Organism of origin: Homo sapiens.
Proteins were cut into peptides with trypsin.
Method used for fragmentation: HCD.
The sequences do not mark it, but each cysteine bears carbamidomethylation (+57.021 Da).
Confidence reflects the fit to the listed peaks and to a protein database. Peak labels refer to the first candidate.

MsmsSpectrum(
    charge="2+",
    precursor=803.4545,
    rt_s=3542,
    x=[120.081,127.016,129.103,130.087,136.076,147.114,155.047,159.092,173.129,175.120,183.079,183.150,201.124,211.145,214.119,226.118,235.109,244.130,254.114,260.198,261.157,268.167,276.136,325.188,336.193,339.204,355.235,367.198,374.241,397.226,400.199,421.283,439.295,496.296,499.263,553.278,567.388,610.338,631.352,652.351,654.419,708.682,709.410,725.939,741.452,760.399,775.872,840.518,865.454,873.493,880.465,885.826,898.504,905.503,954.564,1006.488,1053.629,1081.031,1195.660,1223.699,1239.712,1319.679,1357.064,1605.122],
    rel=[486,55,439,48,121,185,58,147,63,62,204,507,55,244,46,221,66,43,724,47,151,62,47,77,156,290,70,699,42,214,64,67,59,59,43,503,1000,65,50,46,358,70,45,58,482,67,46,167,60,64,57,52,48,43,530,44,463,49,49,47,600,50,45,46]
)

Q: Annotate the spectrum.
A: y1 = 147.114, y2 = 260.198, y5 = 567.388, y6 = 654.419, y7 = 741.452, y8 = 840.518, y9 = 954.564, y10 = 1053.629, y11 = 1239.712, b2 = 254.114, b3 = 367.198, b4 = 553.278, b5 = 652.351, b7 = 865.454, y1-18 = 129.103, y1-17 = 130.087, a2 = 226.118, a3 = 339.204, internal PI-28 = 183.150, internal PI = 211.145, internal VN = 214.119, internal PIW = 397.226, internal WVN = 400.199, internal PPLL = 421.283, internal PIWV = 496.296, internal PIWVN = 610.338, internal PIWVNV = 709.410, imm W = 159.092

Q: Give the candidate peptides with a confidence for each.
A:
- [Acetyl]-NPIWVNVSSPPLLK - 99%